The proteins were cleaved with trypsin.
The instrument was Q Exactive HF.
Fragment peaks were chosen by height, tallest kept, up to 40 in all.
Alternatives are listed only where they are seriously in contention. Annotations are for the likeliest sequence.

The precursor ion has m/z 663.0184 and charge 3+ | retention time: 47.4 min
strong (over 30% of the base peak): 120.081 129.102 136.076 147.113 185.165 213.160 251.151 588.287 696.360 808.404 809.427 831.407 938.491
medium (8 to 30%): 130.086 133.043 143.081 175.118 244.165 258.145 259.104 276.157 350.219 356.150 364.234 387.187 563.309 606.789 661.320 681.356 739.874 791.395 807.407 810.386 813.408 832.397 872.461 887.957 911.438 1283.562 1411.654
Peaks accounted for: {"147.113": "y1 +K", "276.157": "y2 +E", "681.356": "y5 +YIE", "810.386": "y6 +E", "911.438": "y7 +T", "1283.562": "y10 +EDQ", "1411.654": "y11 +K", "831.407": "y13 2+ +HL", "887.957": "y14 2+ +L", "213.160": "b2 +IV", "129.102": "y1-H2O", "130.086": "y1-NH3", "258.145": "y2-H2O", "387.187": "y3-H2O", "185.165": "a2", "251.151": "int. LH", "350.219": "int. VLH", "364.234": "int. LHL", "136.076": "immonium Y"}
Candidate: IVLHLKEDQTEYIEEK
Assignment confidence: near certain
Lower-ranked matches: n/a
Modified residues: none; Formula: C89H143N21O30; Intensity explained: 57%; Backbone bonds with an ion: 9 of 15; Protein match: Heat shock protein 83 (A0A3G2FPM6); Position in protein: 180-195